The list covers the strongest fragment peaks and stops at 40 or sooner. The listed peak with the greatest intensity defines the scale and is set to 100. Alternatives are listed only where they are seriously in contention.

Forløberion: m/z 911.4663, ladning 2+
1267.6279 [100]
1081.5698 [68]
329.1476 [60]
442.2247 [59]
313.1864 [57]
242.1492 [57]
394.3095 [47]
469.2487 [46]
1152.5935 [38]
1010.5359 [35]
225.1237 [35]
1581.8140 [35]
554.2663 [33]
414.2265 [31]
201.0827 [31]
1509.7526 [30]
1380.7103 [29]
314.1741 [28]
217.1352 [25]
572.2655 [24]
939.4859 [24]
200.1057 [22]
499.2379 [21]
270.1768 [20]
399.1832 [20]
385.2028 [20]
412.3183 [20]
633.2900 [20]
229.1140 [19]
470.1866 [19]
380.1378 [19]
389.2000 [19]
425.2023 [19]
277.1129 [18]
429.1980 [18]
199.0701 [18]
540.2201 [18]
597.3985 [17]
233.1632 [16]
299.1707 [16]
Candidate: IQAEIDAAAELIDFFR
Probability: 0.99
Alternatives: nothing close
Share of listed intensity explained: 49% | Bonds covered: 9 of 15 | Measured neutral mass: 1820.918 Da | Peptide ends: one end was not made by the enzyme
Fragment annotation:
- 1267.6279: y11
- 1081.5698: y9
- 442.2247: b4
- 313.1864: b3
- 242.1492: b2
- 469.2487: y3
- 1152.5935: y10
- 1010.5359: y8
- 225.1237: b2-NH3
- 1509.7526: y13
- 1380.7103: y12
- 939.4859: y7
- 425.2023: b4-NH3
- 429.1980: AEID internal

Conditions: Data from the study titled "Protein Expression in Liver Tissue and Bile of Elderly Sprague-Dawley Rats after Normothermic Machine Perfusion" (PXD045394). Sample: Rattus norvegicus. The study asks how donor age affects liver graft quality during normothermic ex vivo machine perfusion. Livers from 3- and 12-month-old rats were either perfused for 6 hours at 37 °C or kept in static cold storage as reference (6 per group). Liver tissue and bile after perfusion were analysed by label-free proteomics. Sample conditions: strain: Sprague-Dawley; material: liver tissue. Digestion: trypsin. Acquisition was done on impact II.